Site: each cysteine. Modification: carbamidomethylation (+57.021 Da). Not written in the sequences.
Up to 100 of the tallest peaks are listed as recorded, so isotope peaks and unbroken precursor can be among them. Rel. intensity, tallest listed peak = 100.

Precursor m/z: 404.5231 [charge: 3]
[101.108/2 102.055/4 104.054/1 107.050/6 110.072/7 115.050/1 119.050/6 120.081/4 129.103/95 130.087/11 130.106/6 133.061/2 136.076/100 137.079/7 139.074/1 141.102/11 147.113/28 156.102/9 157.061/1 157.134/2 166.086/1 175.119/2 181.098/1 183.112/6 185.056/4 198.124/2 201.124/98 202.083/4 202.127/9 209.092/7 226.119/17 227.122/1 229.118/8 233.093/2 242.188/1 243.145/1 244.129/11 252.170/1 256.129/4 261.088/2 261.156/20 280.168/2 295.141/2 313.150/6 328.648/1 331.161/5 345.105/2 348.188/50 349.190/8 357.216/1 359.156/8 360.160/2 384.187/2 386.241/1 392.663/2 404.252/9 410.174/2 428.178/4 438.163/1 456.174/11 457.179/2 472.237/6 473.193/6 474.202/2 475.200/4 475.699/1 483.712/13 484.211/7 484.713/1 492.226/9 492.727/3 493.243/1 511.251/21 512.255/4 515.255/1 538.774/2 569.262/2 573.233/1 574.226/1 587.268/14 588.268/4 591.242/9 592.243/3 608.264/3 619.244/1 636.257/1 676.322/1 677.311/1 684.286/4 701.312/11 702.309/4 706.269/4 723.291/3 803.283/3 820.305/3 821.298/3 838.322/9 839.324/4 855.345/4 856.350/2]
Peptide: DIKDDNYSNK (99%)
Mods: none | Formula: C50H78N14O21 | Precursor mass error: +0.7 ppm | Backbone bonds with an ion: 8 of 9 | Protein: Mitochondrial ribonuclease P catalytic subunit (PRORP, O15091) | Location: 291-300 | Species: Homo sapiens | Precursor neutral mass: 1210.547 Da | Stretches of unproven order: D1-I2
Ion assignments:
101.108 → Imm-K
129.103 → y1-18
130.087 → y1-17
130.106 → y1-18 iso1
136.076 → Imm-Y
137.079 → Imm-Y iso1
147.113 → y1
166.086 → y3-17(2+)
201.124 → a2
202.083 → int SN
202.127 → a2 iso1
229.118 → b2
242.188 → int IK
243.145 → y2-18
244.129 → y2-17
256.129 → y4(2+)
261.156 → y2
313.150 → y5(2+)
331.161 → y3-17
345.105 → int DDN
348.188 → y3
349.190 → y3 iso1
357.216 → b3
359.156 → int KDD
360.160 → int KDD iso1
428.178 → y7(2+)
472.237 → b4
483.712 → y8-17(2+)
484.211 → y8-17(2+) iso1
484.713 → y8-17(2+) iso2
492.226 → y8(2+)
492.727 → y8(2+) iso1
493.243 → y4-18
511.251 → y4
512.255 → y4 iso1
569.262 → b5-18
587.268 → b5
588.268 → b5 iso1
608.264 → y5-17
684.286 → b6-17
701.312 → b6
702.309 → b6 iso1
723.291 → y6-17
838.322 → y7-17
839.324 → y7-17 iso1
855.345 → y7
856.350 → y7 iso1

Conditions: The sample analysed here came from Homo sapiens. Clinical breast cancer samples from patients without and with lymph node involvement were profiled by quantitative proteomics to compare primary tumors, lymph node metastases and healthy breast tissue. Each sample was spiked with a super-SILAC mix of breast cancer cell lines as an internal standard. A separate validation cohort and single-shot runs were also measured, along with runs of cell lines. Experimental condition: strain: MCF7; material: cell line. Peptides were generated by digestion with trypsin. MS2 fragmentation method: HCD.